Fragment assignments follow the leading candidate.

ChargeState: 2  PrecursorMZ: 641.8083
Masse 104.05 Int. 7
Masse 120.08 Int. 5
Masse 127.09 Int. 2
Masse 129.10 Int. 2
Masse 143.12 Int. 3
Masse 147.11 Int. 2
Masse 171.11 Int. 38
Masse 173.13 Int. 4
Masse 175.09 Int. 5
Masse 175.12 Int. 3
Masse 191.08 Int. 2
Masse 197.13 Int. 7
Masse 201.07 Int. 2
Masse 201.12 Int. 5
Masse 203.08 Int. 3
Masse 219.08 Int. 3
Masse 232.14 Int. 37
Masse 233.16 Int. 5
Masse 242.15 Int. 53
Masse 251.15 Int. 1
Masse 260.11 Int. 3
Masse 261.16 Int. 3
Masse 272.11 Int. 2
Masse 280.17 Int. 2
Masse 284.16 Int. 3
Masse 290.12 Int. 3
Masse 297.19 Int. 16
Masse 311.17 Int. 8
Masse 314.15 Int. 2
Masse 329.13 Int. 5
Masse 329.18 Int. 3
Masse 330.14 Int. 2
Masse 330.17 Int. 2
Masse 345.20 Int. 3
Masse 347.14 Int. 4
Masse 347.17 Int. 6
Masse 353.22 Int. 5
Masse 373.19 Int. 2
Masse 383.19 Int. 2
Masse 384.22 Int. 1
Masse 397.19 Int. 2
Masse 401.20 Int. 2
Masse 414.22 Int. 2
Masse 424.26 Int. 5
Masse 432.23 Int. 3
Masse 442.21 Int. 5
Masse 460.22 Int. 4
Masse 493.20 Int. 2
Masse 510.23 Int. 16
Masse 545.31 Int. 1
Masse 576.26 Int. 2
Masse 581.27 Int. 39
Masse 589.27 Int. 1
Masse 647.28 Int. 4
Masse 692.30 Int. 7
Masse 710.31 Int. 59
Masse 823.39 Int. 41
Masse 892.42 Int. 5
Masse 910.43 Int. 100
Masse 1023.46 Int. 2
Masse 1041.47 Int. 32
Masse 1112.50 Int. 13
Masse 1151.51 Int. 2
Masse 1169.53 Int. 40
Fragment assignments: 175.12 y1 +R, 232.14 y2 +G, 347.17 y3 +D, 510.23 y4 +Y, 581.27 y5 +A, 710.31 y6 +E, 823.39 y7 +L, 910.43 y8 +S, 1041.47 y9 +M, 1112.50 y10 +A, 1169.53 y11 +G, 171.11 b2 +IG, 242.15 b3 +A, 373.19 b4 +M, 460.22 b5 +S, 330.14 y3-NH3, 493.20 y4-NH3, 692.30 y6-H2O, 892.42 y8-H2O, 1023.46 y9-H2O, 1151.51 y11-H2O, 576.26 y11-H2O++, 442.21 b5-H2O, 143.12 a2, 345.20 a4, 432.23 a5, 173.13 int(SL-CO), 175.09 int(AM-CO), 191.08 int(MS-CO), 201.07 int(MS-H2O), 201.12 int(SL), 203.08 int(AM), 219.08 int(MS), 260.11 int(GAM), 272.11 int(AMS-H2O), 290.12 int(AMS), 330.17 int(SLE), 347.14 int(GAMS), 401.20 int(SLEA), 104.05 M immonium
Plausible peptides:
- IGAMSLEAYDGR (firm, 99%)
Modified residues: none
Formula: C54H87N15O19S
Theoretical neutral mass: 1281.6023 Da
Mass error: -0.2 ppm
Backbone bonds with an ion: 11 of 11
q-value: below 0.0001
Precursor neutral mass: 1281.602 Da
Stretches of unproven order: none

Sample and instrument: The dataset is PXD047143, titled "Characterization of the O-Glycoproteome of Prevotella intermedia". Source organism: Prevotella intermedia ATCC 25611 = DSM 20706. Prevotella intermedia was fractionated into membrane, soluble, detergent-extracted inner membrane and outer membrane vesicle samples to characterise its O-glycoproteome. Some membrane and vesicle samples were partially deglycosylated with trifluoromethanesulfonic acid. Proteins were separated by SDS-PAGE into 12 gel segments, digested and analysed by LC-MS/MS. The sample: strain: ATCC 25611. enzyme=trypsin. Measured on Orbitrap Fusion Lumos.